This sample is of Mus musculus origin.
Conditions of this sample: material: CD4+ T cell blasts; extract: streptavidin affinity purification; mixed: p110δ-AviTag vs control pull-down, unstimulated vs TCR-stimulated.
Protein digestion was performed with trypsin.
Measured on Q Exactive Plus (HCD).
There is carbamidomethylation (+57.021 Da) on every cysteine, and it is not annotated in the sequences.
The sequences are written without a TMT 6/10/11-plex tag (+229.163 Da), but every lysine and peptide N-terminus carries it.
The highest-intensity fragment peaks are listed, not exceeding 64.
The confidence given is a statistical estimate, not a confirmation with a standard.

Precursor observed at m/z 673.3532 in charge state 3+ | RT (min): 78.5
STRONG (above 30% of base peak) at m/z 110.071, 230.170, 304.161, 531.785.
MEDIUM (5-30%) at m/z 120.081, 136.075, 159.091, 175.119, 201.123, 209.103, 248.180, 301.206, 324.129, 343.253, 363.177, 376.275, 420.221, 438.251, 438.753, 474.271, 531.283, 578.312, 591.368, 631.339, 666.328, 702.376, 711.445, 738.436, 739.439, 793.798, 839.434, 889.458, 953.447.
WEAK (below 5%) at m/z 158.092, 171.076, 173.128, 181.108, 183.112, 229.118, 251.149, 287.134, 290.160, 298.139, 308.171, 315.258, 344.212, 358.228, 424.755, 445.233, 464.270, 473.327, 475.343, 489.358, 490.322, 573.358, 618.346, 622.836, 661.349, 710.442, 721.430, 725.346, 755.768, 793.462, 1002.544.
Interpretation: AYNM[Oxidation]LDIIHAVIDER, confident
Mods: oxidation on M4; Formula: C86[13C]4H145N22[15N]O27S; Monoisotopic mass: 2017.0506 Da; Error: -6.3 ppm; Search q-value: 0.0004; Source protein: Propionyl-CoA carboxylase beta chain, mitochondrial (Pccb, Q99MN9); Residues: 315-329; Measured neutral mass: 2017.038 Da; Order not shown by the fragments: L5-I8, V11-D13
Marked peaks: imm. H (110.071) | y2 (304.161) | whole tag (230.170) | y1 (175.119) | b6-CH4SO (889.458) | int. HA (209.103) | y6 (702.376) | imm. Y (136.075) | b3 (578.312) | y7 (839.434) | int. LD-CO (201.123) | y5 (631.339) | b1 (301.206) | y7++ (420.221) | int. HA-CO (181.108) | b4 (725.346) | b2 (464.270) | int. LD (229.118) | b7-CH4SO (1002.544) | y1-NH3 (158.092) | b4-CH4SO (661.349) | y2-NH3 (287.134) | int. IH (251.149) | int. HAV (308.171)